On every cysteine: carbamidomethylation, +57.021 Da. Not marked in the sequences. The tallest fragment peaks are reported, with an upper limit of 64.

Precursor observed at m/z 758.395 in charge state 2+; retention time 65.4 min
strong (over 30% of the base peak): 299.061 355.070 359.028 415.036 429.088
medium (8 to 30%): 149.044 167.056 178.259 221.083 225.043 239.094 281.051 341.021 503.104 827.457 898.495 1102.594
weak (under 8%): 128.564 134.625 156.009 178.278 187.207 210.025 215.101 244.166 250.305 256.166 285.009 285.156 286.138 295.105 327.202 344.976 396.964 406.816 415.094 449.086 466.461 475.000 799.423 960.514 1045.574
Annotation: 215.101 = b2, 286.138 = b3, 827.457 = y7, 898.495 = y8, 1045.574 = y9, 1102.594 = y10
Best hit: VDAQGFAPEDLVVR
Estimated confidence: fairly high, 90%
PTMs: none
Formula: C67H106N18O22
Monoisotopic mass: 1514.7729 Da
Backbone bonds with an ion: 6 of 13
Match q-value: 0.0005
From protein: Heat shock protein beta-9 (Hspb9, Q9DAM3)
Location: 61-74
Organism: Mus musculus
Order taken from the database: V1-D2, P8-R14

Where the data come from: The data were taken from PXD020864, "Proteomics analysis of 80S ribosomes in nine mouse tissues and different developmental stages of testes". Taxonomy: Mus musculus. 80S monosomes isolated; proteins extracted in urea buffer, trypsin digested, desalted on tC18 Sep-Pak; nanoLC (Easy-nLC 1200, PepMap C18 trap and 25 cm analytical column) coupled to Orbitrap Fusion Lumos. Sample conditions: material: testis; time: adult; extract: 80S ribosome (monosome) proteins. Proteolysis: trypsin. The instrument in this experiment was Orbitrap Fusion Lumos; ions were fragmented by HCD.